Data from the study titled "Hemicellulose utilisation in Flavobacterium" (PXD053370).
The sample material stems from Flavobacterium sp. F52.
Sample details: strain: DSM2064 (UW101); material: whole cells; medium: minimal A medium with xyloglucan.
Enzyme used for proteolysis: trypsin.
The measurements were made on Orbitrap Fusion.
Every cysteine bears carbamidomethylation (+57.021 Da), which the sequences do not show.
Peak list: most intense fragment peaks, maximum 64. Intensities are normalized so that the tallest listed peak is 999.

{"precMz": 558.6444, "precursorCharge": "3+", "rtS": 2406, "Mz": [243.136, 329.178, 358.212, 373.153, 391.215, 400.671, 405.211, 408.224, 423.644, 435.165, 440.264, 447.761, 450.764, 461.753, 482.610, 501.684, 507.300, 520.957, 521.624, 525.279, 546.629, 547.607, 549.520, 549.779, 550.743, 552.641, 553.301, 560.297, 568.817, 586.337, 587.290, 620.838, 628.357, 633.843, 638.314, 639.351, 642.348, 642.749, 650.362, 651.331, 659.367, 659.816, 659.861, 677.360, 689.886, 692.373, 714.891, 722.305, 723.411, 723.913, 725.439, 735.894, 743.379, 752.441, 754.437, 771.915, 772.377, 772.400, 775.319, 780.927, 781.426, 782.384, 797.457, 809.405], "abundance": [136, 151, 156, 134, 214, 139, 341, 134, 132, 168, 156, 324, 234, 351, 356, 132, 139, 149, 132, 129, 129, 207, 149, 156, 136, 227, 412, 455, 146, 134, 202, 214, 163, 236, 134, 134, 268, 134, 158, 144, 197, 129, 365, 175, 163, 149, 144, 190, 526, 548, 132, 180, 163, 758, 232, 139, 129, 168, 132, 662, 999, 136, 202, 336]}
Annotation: 639.351 (y5+) | 752.441 (y6+) | 659.367 (y11++) | 723.411 (y12++) | 482.610 (y12+++) | 780.927 (y13++) | 520.957 (y13+++) | 809.405 (b7+) | 405.211 (b7++) | 461.753 (b8++) | 642.348 (b11++) | 586.337 (y10-NH3++) | 650.362 (y11-H2O++) | 714.891 (y12-NH3++) | 771.915 (y13-H2O++) | 633.843 (b11-NH3++) | 689.886 (b12-H2O++) | 781.426 (a7+) | 552.641 (parent-H2O+++) | 723.913 (y12++ isotope)
Proposed peptide: IDKEVSHIIFTIMK, 99%
Mods: none | Chemical formula: C77H128N18O21S | Theoretical neutral mass: 1672.9222 Da | Share of listed intensity explained: 46% | Bond coverage: 7 of 13 | Observed mass: 1672.911 Da